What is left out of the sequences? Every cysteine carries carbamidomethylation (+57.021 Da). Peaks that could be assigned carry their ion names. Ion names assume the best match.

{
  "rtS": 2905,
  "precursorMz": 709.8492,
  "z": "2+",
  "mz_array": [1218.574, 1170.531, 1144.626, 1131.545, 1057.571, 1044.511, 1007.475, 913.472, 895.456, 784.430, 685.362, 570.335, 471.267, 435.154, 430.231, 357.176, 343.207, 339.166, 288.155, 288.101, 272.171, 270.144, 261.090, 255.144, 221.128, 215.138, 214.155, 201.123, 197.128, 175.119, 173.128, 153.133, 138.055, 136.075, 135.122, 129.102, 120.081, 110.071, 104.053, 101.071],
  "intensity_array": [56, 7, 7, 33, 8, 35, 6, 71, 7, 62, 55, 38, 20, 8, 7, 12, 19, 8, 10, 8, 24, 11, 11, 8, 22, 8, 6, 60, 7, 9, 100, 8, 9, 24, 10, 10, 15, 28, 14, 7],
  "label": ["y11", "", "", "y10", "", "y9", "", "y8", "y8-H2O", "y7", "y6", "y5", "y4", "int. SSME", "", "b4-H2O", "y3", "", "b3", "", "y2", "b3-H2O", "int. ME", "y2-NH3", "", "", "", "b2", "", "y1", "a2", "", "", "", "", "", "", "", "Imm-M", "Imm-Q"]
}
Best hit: SLSSMEVDVQAPR
Assignment confidence: near certain
Modifications: none | Elemental formula: C58H99N17O22S | Error: -2.3 ppm | Share of listed intensity explained: 77% | Cleavages seen: 11 of 12 | Species: Homo sapiens | Precursor neutral mass: 1417.684 Da | Residues whose order the peaks leave open: S1-L2

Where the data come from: Sample source (organism): Homo sapiens. Fragmentation by HCD.